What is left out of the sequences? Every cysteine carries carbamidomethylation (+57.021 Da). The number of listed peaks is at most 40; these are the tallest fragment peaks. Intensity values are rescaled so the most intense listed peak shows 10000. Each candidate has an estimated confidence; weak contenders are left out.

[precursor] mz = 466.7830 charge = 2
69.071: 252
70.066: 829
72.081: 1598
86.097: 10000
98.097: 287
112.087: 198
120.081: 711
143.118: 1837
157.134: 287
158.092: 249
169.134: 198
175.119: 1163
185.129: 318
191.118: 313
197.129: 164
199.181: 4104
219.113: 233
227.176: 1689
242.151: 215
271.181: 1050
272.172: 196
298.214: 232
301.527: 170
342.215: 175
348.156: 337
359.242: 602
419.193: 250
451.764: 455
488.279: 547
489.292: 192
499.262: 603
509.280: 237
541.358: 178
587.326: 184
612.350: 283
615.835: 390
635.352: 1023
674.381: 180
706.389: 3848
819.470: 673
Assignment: ILAFEALR (0.99)
Mods: none | Formula: C44H73N11O11 | Theoretical neutral mass: 931.5491 Da | Matched intensity: 74% | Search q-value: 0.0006 | Source protein: rRNA cytosine-C5-methyltransferase (OGH68_06000, A0ABY6I255) | Position in protein: 23-30 | Protein's organism: Streptomyces peucetius | Order taken from the database: A6-L7
Marked peaks:
mz,ion
86.10,immonium L/I
112.09,immonium R-NH3
120.08,immonium F
157.13,internal LA-CO
158.09,y1-NH3+
175.12,y1+
185.13,internal LA
191.12,internal AF-CO
199.18,a2+
219.11,internal AF
227.18,b2+
298.21,b3+
342.22,y3-NH3+
348.16,internal AFE
359.24,y3+
419.19,internal AFEA
488.28,y4+
635.35,y5+
706.39,y6+
819.47,y7+

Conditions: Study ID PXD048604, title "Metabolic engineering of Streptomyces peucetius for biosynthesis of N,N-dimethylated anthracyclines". Organism of origin: Streptomyces peucetius subsp. caesius. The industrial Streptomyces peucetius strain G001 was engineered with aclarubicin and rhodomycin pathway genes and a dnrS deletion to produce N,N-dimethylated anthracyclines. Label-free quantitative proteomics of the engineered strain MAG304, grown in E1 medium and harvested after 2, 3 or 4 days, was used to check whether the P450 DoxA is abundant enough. Digestion was done with trypsin. Instrument: Q Exactive HF (fragmentation by HCD).